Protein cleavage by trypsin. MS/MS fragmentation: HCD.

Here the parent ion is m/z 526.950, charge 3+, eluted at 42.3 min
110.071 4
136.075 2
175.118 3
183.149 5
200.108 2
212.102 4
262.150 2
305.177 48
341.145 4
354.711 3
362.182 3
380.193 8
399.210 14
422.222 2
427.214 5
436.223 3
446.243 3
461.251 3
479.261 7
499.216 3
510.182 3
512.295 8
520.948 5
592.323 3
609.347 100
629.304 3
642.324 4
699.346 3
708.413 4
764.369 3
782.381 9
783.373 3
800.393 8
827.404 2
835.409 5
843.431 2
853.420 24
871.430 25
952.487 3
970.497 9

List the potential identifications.
ELHVYGTAVPLHSR (prob. 0.99)

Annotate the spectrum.
609.347: y5, 305.177: y5++, 871.430: b8, 853.420: b8-H2O, 399.210: y3, 782.381: b7-H2O, 970.497: b9, 512.295: y4, 800.393: b7, 380.193: b3, 479.261: b4, 427.214: b8-H2O++, 520.948: parent-H2O+++, 642.324: b5, 110.071: imm(H), 708.413: y6, 446.243: y12+++, 592.323: y5-NH3, 952.487: b9-H2O, 362.182: b3-H2O, 699.346: b6, 436.223: b8++, 175.118: y1, 461.251: b4-H2O, 354.711: y6++, 200.108: y3++, 136.075: imm(Y), 262.150: y2, 843.431: a8